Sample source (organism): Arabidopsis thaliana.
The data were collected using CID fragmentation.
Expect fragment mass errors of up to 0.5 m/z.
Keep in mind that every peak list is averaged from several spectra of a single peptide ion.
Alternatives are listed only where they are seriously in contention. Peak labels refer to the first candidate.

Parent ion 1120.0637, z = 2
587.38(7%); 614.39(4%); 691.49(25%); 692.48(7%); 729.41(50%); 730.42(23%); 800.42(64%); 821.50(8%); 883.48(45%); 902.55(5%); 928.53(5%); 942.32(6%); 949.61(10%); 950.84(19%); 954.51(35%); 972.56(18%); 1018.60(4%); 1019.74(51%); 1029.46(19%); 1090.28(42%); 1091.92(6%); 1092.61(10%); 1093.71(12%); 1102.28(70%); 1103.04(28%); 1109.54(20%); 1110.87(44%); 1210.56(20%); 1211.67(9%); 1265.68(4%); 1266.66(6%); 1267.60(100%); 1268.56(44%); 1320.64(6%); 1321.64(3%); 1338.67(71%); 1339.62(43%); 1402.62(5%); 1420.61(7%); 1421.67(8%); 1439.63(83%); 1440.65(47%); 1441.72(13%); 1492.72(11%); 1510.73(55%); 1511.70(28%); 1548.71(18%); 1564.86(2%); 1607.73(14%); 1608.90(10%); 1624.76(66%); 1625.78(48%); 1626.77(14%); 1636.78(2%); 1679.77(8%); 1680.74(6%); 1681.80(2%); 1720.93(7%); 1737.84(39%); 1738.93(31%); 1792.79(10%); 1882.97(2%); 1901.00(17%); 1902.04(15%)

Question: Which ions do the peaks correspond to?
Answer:
1267.60 → y9
1439.63 → y11
1338.67 → y10
1624.76 → y13
800.42 → b6
1510.73 → y12
1019.74 → y16++
729.41 → b5
1625.78 → y13 isotope
1440.65 → y11 isotope
883.48 → b7-H2O
1268.56 → y9 isotope
1110.87 → parent-H2O++
1339.62 → y10 isotope
1737.84 → y14
954.51 → b8-H2O
1738.93 → y14 isotope
1511.70 → y12 isotope
691.49 → y4
730.42 → b5 isotope
1210.56 → y8
1109.54 → y7
950.84 → y15++
1029.46 → b9
972.56 → b8
1548.71 → b13
1901.00 → y15
1902.04 → y15 isotope
1607.73 → y13-NH3
1492.72 → y12-H2O
1792.79 → b15
1608.90 → y13-NH3 isotope
949.61 → y6
1211.67 → y8 isotope
1679.77 → b14
1421.67 → y11-H2O
1720.93 → y14-NH3
692.48 → y4 isotope
587.38 → a4
1320.64 → y10-H2O
1680.74 → b14 isotope
1402.62 → b12-NH3
1882.97 → y15-H2O

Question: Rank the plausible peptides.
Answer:
  [iTRAQ4plex]-GHYLNATAGTC[Carbamidomethyl]EEMIK[iTRAQ4plex]R, probability 0.99

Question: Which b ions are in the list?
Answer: b5, b6, b8, b9, b13, b14 and b15.

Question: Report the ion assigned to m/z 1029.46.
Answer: The peak at m/z 1029.46 belongs to b9, i.e. the first 9 residues (GHYLNATAG), charge 1+.

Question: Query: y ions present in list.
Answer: y4, y6, y7, y8, y9, y10, y11, y12, y13, y14, y15 and y16.

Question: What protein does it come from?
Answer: Ribulose bisphosphate carboxylase large chain (rbcL, O03042), residues 237 to 253; number of other genes with the same peptide: 1.